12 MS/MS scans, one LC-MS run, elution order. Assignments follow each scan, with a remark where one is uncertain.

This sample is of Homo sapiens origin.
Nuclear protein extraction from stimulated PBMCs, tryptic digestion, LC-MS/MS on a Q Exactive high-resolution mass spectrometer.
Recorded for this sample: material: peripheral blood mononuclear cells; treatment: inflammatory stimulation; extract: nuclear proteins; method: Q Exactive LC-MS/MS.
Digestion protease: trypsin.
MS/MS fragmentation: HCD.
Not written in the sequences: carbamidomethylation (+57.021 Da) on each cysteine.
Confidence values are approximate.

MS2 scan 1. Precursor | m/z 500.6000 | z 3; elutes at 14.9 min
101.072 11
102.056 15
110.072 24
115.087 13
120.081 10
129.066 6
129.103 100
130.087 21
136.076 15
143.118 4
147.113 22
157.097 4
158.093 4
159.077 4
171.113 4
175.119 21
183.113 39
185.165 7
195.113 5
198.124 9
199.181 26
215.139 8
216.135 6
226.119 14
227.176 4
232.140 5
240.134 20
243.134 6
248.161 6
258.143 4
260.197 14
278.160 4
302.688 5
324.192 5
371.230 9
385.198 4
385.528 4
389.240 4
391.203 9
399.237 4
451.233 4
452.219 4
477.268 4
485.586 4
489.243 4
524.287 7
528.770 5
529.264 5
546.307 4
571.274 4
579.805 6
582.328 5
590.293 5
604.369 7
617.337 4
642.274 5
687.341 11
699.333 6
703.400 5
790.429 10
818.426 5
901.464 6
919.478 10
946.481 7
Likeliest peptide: (pyro)-QVLEKEGESKELK (prob. 0.90)
Protein: Nuclear mitotic apparatus protein 1 (NUMA1, Q14980); Taxon: Homo sapiens; Neutral mass: 1498.778 Da
Peaks accounted for:
y1-18: 129.10
a2: 183.11
y1: 147.11
y1-17: 130.09
imm(E): 102.06
y2: 260.20
imm(Q): 101.07
y7: 790.43
y8: 919.48
y3-18: 371.23
y5: 604.37
y9^2+: 524.29
y8-18: 901.46
y10-18^2+: 579.81
y5^2+: 302.69
b3: 324.19
y3: 389.24
y8-18^2+: 451.23

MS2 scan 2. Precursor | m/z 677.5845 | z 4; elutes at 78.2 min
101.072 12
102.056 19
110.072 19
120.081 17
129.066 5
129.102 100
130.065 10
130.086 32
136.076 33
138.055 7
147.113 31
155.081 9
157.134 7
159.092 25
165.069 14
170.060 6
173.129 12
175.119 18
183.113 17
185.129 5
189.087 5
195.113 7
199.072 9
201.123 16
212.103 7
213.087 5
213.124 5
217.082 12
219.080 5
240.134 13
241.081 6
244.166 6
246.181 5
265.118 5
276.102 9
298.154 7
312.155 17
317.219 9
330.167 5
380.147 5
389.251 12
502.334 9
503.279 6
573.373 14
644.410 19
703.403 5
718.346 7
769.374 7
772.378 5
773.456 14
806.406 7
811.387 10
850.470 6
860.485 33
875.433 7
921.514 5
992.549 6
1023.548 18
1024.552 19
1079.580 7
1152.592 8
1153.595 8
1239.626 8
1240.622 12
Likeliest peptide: KEEEQKWKWWEEERYPEGIK (prob. 0.90)
Protein: DNA topoisomerase 1 (TOP1, P11387); Taxon: Homo sapiens; Neutral mass: 2706.309 Da
Peaks accounted for:
y1-18: 129.10
imm(Y): 136.08
y1-17: 130.09
y1: 147.11
imm(W): 159.09
imm(E): 102.06
b2-18: 240.13
imm(Q): 101.07
y12^2+: 811.39
y3: 317.22
y11^2+: 718.35
y13^2+: 875.43
b6: 772.38

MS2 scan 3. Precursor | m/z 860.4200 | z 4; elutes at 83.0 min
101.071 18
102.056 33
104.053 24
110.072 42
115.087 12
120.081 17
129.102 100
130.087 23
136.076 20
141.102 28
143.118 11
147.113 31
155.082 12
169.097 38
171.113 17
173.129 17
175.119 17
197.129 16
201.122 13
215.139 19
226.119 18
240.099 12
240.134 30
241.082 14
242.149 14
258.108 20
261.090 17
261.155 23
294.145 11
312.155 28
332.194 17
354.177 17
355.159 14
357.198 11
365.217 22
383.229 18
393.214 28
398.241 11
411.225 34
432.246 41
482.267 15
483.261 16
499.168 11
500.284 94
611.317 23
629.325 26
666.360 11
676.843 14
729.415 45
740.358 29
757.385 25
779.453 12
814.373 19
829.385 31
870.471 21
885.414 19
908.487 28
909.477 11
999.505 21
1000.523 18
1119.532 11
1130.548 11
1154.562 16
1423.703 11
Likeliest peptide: ITHKGEIEIESDAPMKEQEAAMEIQEPAANK with an M+1 precursor (prob. 0.90)
Protein: PHD finger protein 3 (PHF3, Q92576); Taxon: Homo sapiens; Neutral mass: 3437.651 Da (M+1 peak)
Peaks accounted for:
y1-18: 129.10
y5: 500.28
imm(H): 110.07
imm(E): 102.06
y1: 147.11
int. PAA: 240.13
y7-17: 740.36
b8: 908.49
y6: 629.33
y7: 757.39
imm(M): 104.05
y1-17: 130.09
y2: 261.16
y6-18: 611.32
y8: 870.47
y9: 999.51
b2: 215.14
y16-17^2+: 885.41
imm(Q): 101.07
y3: 332.19
int. PAAN: 354.18
b2-18: 197.13
y5-17: 483.26
b21^2+: 1154.56
int. QEP: 355.16
b12^2+: 676.84
b7: 779.45
int. PMK: 357.20
b6: 666.36
y10: 1130.55
b13: 1423.70

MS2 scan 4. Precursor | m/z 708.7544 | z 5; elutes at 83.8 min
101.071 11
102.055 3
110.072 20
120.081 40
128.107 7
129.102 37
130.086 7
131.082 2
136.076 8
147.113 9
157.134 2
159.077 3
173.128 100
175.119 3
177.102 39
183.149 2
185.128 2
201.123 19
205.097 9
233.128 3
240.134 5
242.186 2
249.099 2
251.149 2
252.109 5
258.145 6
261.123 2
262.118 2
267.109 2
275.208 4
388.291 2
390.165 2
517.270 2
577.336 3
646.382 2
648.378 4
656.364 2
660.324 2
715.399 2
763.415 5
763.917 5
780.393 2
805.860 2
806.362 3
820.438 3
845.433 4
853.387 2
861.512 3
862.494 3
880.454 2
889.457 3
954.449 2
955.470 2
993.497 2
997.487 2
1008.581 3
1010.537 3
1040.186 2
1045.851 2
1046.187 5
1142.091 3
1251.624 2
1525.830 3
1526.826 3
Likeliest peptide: TVGFGTNNSEHITYLEHNPYEKFSKEELKK (prob. 0.90)
Protein: Cell division cycle 5-like protein (CDC5L, Q99459); Taxon: Homo sapiens; Neutral mass: 3538.736 Da
Peaks accounted for:
a2: 173.13
imm(F): 120.08
int. GF-28: 177.10
y1-18: 129.10
imm(H): 110.07
b2: 201.12
y1: 147.11
int. GF: 205.10
imm(Y): 136.08
y1-17: 130.09
b3: 258.15
y12^2+ isotope: 763.92
y12^2+: 763.42
int. HN: 252.11
b3-18: 240.13
y26^3+ isotope: 1046.19
y2: 275.21
y12 isotope: 1526.83
y12: 1525.83
imm(E): 102.06
y13^2+: 820.44
int. PY-28: 233.13
y8: 1008.58
int. GT: 159.08
y18^2+: 1142.09
int. GFG: 262.12
y3: 388.29
int. EH: 267.11
int. PYE: 390.17
int. LK: 242.19
y14-17^2+: 880.45
y5: 646.38
int. HI: 251.15
int. PY: 261.12
int. GT-28: 131.08
y26^3+: 1045.85
int. EH-18: 249.10

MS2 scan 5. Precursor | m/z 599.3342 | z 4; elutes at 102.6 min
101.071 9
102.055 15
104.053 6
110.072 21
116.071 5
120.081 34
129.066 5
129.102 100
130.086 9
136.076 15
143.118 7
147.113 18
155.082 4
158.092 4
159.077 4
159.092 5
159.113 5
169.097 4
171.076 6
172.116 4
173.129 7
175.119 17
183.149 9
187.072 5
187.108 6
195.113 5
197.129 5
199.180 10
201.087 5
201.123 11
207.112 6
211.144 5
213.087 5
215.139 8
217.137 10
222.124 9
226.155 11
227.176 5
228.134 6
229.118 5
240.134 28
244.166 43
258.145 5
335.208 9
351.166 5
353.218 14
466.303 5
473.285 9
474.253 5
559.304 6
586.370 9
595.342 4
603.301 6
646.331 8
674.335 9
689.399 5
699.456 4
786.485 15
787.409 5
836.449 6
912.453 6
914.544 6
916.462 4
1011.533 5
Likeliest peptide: (pyro)-QKLLEKIEEKQKELAETEPK (prob. 0.99)
Protein: Structural maintenance of chromosomes protein 3 (SMC3, Q9UQE7); Taxon: Homo sapiens; Neutral mass: 2393.308 Da
Peaks accounted for:
y1-18: 129.10
y2: 244.17
b2: 240.13
y1: 147.11
imm(E): 102.06
b3: 353.22
y2-18: 226.16
b2-18: 222.12
y6: 674.34
y1-17: 130.09
imm(Q): 101.07
b3-18: 335.21
y3^2+: 187.11
y5: 603.30
y14^2+: 836.45
b4: 466.30
y4-17^2+: 229.12
y4: 474.25
y8: 916.46
b5: 595.34

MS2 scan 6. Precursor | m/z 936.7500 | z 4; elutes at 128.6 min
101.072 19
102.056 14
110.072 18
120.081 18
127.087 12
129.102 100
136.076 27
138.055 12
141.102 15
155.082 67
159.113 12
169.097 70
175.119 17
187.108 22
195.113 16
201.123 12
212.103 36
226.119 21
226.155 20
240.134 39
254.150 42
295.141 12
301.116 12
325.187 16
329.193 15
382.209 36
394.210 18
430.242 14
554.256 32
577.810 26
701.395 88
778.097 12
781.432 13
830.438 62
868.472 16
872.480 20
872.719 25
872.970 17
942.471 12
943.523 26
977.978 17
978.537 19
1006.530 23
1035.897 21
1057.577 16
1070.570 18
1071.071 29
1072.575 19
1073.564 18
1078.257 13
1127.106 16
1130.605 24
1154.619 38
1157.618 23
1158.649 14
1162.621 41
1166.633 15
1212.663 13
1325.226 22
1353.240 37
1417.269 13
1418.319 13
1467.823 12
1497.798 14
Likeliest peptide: VSAPGVQ(deam)GDVKGPQVALKGSRVDIETPNLEGTLTGPR (prob. 0.50) or VSAPGVQGDVKGPQVALKGSRVDIETPNLEGTLTGPR with an M+1 precursor (prob. 0.30) or VSAPGVQGDVKGPQ(deam)VALKGSRVDIETPNLEGTLTGPR (prob. 0.10)
Protein: Neuroblast differentiation-associated protein AHNAK (AHNAK, Q09666); Taxon: Homo sapiens; Neutral mass: 3742.971 Da
Peaks accounted for (first sequence):
y7: 701.40
b2-18: 169.10
int. PG: 155.08
y8: 830.44
int. PGV: 254.15
y22^2+: 1162.62
b3-18: 240.13
y11: 1154.62
y26^2+: 1353.24
int. PN: 212.10
int. GPQV: 382.21
y20^2+ isotope: 1071.07
y9: 943.52
y11^2+: 577.81
y33^3+: 1130.61
y19^2+: 1006.53
b2: 187.11
int. PQ: 226.12
imm(Q): 101.07
b5-18: 394.21
y20^2+: 1070.57
y1: 175.12
y10: 1057.58
int. PQV: 325.19
y21^2+: 1127.11
y3: 329.19
y14: 1497.80
y4: 430.24
imm(E): 102.06
y27^2+: 1417.27
a2: 159.11
int. PG-28: 127.09

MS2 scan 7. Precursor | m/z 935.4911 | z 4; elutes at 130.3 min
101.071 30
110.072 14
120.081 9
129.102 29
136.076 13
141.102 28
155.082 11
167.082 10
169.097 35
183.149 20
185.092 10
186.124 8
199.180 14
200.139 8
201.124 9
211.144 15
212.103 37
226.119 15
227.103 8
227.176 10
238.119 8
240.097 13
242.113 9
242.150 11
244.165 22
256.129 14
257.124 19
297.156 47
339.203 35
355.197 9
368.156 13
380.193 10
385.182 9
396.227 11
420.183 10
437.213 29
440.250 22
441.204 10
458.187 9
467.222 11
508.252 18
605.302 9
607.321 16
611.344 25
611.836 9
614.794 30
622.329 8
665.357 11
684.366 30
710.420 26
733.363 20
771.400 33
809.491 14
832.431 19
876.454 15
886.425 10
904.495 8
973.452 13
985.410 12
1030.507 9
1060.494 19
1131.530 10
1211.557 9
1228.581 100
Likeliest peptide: LIQQQVVTTASAPLQTPGAPNPAQVPASSDSPSQQPK (prob. 0.90)
Protein: E1A-binding protein p400 (EP400, Q96L91); Taxon: Homo sapiens; Neutral mass: 3737.935 Da
Peaks accounted for:
y12: 1228.58
int. PAQ: 297.16
int. PLQ: 339.20
y7: 771.40
imm(Q): 101.07
y6: 684.37
y12^2+: 614.79
y1-18: 129.10
int. PGAPN: 437.21
b6: 710.42
int. PLQT: 440.25
y2: 244.17
y10: 1060.49
int. PNPAQ: 508.25
int. PNPAQV: 607.32
int. PGA: 226.12
int. SAP: 256.13
b7: 809.49
a2: 199.18
y9: 973.45
int. PAQV: 396.23
y11: 1131.53
int. APNP: 380.19
y8: 886.43
b2: 227.18
int. PASSD: 458.19
y21^2+: 1030.51
int. QQQ: 385.18
y3-17: 355.20
y12-17: 1211.56
int. SAP-18: 238.12

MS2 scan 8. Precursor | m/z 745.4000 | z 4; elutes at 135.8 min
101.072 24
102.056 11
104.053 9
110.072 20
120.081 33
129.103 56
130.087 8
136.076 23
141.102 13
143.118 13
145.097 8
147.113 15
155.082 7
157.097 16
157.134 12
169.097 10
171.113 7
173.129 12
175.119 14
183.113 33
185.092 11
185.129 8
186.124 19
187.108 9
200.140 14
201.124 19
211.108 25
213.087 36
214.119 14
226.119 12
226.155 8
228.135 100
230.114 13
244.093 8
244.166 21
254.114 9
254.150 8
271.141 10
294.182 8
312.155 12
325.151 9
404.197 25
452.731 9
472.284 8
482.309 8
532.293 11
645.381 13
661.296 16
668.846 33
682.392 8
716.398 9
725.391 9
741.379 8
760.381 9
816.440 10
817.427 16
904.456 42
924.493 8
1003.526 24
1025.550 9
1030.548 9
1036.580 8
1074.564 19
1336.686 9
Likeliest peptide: LNVGAPDVTLRGPSLQGDLAVSGDIKCPK with an M+1 precursor (prob. 0.90)
Protein: Neuroblast differentiation-associated protein AHNAK (AHNAK, Q09666); Taxon: Homo sapiens; Neutral mass: 2977.571 Da (M+1 peak)
Peaks accounted for:
b2: 228.14
y1-18: 129.10
y8: 904.46
b2-17: 211.11
y3: 404.20
y9: 1003.53
imm(Q): 101.07
y2: 244.17
y10: 1074.56
y7: 817.43
y1: 147.11
a2: 200.14
y5: 645.38
int. PDV: 312.16
int. GAP: 226.12
y4: 532.29
int. NVG: 271.14
y8^2+: 452.73
y1-17: 130.09
int. PDVTLR: 682.39
y2-18: 226.16

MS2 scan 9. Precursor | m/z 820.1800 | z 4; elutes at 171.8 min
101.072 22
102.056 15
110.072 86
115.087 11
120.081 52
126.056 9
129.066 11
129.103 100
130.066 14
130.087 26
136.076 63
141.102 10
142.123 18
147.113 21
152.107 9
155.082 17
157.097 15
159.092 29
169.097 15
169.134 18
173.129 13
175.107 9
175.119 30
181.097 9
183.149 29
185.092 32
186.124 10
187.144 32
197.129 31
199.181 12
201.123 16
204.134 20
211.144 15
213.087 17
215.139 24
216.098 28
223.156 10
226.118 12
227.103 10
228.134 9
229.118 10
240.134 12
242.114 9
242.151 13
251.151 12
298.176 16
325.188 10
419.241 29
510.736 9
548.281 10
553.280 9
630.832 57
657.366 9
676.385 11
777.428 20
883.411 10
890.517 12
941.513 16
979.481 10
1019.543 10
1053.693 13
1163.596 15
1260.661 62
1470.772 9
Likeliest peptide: LTTTSGVQ(deam)DELHLPLNSPLPGSELTKEPFR (prob. 0.70) or LTTTSGVQDELHLPLNSPLPGSELTKEPFR with an M+1 precursor (prob. 0.10) or LTTTSGVQDELHLPLN(deam)SPLPGSELTKEPFR (prob. 0.05)
Protein: Integrator complex subunit 6 (INTS6, Q9UL03); Taxon: Homo sapiens; Neutral mass: 3276.691 Da
Peaks accounted for (first sequence):
imm(H): 110.07
y11: 1260.66
y11^2+: 630.83
imm(F): 120.08
a2: 187.14
b2-18: 197.13
y1: 175.12
y3: 419.24
b2: 215.14
y6: 777.43
y17^2+: 941.51
b3-18: 298.18
imm(E): 102.06
y10: 1163.60
y7: 890.52
y5: 676.39
y8: 1019.54
y4: 548.28
int. PLN: 325.19
int. PGS: 242.11
y13: 1470.77

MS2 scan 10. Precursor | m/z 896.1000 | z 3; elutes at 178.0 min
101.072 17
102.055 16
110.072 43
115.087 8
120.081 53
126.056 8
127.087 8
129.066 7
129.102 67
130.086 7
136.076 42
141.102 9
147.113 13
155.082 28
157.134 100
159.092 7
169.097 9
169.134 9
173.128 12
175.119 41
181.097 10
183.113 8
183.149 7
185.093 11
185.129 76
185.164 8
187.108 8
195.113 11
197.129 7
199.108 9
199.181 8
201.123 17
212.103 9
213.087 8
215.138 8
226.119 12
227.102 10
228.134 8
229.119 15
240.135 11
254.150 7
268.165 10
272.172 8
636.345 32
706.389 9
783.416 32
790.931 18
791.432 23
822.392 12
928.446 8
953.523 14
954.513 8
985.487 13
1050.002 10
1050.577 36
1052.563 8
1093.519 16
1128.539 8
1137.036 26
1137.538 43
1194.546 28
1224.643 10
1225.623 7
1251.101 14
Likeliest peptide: ALLDSSENCDRLSSSPGLFGAFSVR with an M+1 precursor (prob. 0.90)
Protein: Regulation of nuclear pre-mRNA domain-containing protein 2 (RPRD2, Q5VT52); Taxon: Homo sapiens; Neutral mass: 2685.278 Da (M+1 peak)
Peaks accounted for:
a2: 157.13
b2: 185.13
imm(F): 120.08
y21^2+ isotope: 1137.54
y1: 175.12
y10: 1050.58
y6: 636.35
y7: 783.42
int. PG: 155.08
y22^2+: 1194.55
y21^2+: 1137.04
y15^2+ isotope: 791.43
y15^2+: 790.93
int. LS: 201.12
int. GA-28: 101.07
y20^2+: 1093.52
imm(E): 102.06
int. LD: 229.12
y9: 953.52
y23^2+: 1251.10
y18^2+: 985.49
int. LS-28: 173.13
int. SP: 185.09
int. PGL: 268.17
y19^2+: 1050.00
y12: 1224.64
int. SV-18: 169.10
int. PG-28: 127.09
int. LS-18: 183.11
int. SV: 187.11
int. GA: 129.07

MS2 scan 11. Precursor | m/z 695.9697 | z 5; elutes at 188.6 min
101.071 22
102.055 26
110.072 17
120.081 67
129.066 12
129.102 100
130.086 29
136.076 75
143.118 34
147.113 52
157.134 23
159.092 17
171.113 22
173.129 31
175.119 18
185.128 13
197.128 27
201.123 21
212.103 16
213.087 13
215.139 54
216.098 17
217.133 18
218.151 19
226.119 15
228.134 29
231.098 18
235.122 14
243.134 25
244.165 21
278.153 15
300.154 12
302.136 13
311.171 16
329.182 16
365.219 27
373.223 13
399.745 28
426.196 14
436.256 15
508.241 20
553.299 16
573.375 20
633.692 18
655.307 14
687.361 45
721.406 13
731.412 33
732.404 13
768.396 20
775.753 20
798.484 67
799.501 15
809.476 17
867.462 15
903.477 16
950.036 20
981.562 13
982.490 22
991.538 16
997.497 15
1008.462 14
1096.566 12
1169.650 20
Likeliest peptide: EIINTYTEAVQTVDPFKATGKPHTLWVAFAK (prob. 0.90)
Protein: Pre-mRNA-splicing factor SYF1 (XAB2, Q9HCS7); Taxon: Homo sapiens; Neutral mass: 3474.812 Da
Peaks accounted for:
y1-18: 129.10
imm(Y): 136.08
imm(F): 120.08
a2: 215.14
y1: 147.11
y1-17: 130.09
y3: 365.22
a1: 102.06
b2: 243.13
imm(Q): 101.07
y2-17: 201.12
y17^2+: 950.04
y10: 1169.65
y2: 218.15
y17^3+: 633.69
imm(H): 110.07
imm(W): 159.09
int. INT-18: 311.17
int. INT: 329.18
b5-18: 553.30
y4: 436.26
int. PFK: 373.22
int. TEA: 302.14
y6: 721.41
int. EAV: 300.15

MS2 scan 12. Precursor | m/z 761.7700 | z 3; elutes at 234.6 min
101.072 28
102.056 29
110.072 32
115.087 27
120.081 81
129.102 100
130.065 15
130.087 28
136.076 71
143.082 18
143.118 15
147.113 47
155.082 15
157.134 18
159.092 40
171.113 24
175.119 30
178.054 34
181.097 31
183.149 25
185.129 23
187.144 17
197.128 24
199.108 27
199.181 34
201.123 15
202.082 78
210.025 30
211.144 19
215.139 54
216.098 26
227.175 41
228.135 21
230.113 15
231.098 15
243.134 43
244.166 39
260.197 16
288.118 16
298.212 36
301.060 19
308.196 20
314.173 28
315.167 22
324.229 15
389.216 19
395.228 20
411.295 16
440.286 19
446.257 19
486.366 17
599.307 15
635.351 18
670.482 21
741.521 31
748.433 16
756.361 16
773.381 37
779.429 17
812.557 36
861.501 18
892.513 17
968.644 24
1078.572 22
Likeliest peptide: AASQSTQVPTITEGVAAALLLLK with an M+1 precursor (prob. 0.90)
Protein: Stalled ribosome sensor GCN1 (GCN1, Q92616); Taxon: Homo sapiens; Neutral mass: 2282.288 Da (M+1 peak)
Peaks accounted for:
y1-18: 129.10
y1: 147.11
b8: 773.38
y8: 812.56
y7: 741.52
imm(E): 102.06
imm(Q): 101.07
y1-17: 130.09
a2: 115.09
y10: 968.64
y6: 670.48
b2: 143.08
y4: 486.37
y3^2+: 187.14
y2: 260.20
b8-17: 756.36
b3: 230.11